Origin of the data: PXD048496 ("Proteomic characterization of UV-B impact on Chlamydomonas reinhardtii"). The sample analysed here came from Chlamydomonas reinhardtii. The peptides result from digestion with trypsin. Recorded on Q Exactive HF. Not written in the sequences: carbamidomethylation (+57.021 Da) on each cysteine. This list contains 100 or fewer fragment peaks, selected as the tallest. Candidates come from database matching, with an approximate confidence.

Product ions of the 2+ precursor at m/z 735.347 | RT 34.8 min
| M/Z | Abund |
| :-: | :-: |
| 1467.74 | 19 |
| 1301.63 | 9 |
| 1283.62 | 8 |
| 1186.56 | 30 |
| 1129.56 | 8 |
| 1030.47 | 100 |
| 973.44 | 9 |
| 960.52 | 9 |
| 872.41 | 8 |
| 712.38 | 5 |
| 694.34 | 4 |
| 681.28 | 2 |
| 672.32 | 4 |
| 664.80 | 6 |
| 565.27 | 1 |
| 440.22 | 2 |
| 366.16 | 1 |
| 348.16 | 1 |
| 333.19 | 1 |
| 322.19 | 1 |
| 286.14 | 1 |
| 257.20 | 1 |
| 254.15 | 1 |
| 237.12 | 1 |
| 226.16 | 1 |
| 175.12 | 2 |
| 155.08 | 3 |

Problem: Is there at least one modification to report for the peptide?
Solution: The answer is no.

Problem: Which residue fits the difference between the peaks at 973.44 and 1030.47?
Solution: The interval measures 57.03 and matches glycine (G), residue mass 57.02.

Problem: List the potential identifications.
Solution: ADPGVGTCNLYFR (99%)

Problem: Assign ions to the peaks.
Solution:
175.12  y1 +R
322.19  y2 +F
712.38  y5 +NLY
872.41  y6 +C
973.44  y7 +T
1030.47  y8 +G
1129.56  y9 +V
565.27  y9(2+)
1186.56  y10 +G
1283.62  y11 +P
440.22  b5
155.08  PG internal
254.15  PGV internal

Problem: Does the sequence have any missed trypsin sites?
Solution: No, none.

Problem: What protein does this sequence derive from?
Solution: Amine oxidase domain-containing protein (CHLRE_12g560900v5, A0A2K3D5G7), residues 317 to 329.

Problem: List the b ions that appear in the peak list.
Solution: b5.

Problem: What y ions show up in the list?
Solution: y1, y2, y5, y6, y7, y8, y9, y10 and y11.